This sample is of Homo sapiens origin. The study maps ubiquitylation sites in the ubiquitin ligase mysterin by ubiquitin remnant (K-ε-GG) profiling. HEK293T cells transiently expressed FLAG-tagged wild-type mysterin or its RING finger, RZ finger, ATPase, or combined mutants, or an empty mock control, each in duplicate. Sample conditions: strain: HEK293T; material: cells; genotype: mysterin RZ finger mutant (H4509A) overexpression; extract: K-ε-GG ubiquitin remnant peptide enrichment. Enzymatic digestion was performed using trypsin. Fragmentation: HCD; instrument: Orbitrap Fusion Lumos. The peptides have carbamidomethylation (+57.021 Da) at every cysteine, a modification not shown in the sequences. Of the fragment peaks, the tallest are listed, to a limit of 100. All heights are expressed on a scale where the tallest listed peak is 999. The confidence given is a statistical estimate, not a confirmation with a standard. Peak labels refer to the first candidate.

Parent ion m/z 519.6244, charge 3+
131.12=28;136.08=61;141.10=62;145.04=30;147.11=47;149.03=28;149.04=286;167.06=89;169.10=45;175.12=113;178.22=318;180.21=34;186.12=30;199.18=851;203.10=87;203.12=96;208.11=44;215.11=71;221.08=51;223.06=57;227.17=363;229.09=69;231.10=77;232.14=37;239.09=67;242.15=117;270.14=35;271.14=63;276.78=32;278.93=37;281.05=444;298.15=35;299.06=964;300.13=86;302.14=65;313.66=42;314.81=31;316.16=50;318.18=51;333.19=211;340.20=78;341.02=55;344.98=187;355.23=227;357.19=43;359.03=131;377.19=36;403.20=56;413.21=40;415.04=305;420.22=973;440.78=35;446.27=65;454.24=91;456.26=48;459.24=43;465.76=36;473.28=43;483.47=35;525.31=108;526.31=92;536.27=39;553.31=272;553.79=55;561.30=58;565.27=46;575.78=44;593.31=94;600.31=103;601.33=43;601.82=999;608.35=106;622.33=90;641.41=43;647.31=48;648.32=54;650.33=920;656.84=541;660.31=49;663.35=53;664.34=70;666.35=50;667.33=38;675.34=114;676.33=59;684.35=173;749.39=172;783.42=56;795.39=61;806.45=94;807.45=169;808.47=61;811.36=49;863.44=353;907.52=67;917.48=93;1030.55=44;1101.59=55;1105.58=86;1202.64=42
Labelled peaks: 175.12 -> y1 | 232.14 -> y2 | 333.19 -> y3 | 420.22 -> y4 | 650.33 -> y6 | 749.39 -> y7 | 863.44 -> y8 | 1105.58 -> y9 | 601.82 -> y10(2+) | 227.17 -> b2 | 355.23 -> b3 | 808.47 -> b6 | 215.11 -> y2-NH3 | 316.16 -> y3-NH3 | 403.20 -> y4-NH3 | 593.31 -> y10-NH3(2+) | 656.84 -> y11-H2O(2+) | 199.18 -> a2 | 242.15 -> LQ internal | 340.20 -> PK[+114.0429] internal | 357.19 -> K[+114.0429]N internal | 454.24 -> PK[+114.0429]N internal | 456.26 -> K[+114.0429]NV internal | 553.31 -> PK[+114.0429]NV internal | 684.35 -> PK[+114.0429]NVM internal | 783.42 -> PK[+114.0429]NVMV internal
Candidate: LLQPK[+114.0429]NVMVSTGR
How sure: 99%
Elemental formula: C66H117N21O20S
Monoisotopic mass: 1555.8504 Da
Mass error: +0.6 ppm
Share of listed intensity explained: 52%
Precursor neutral mass: 1555.851 Da
Order not shown by the fragments: M8-V9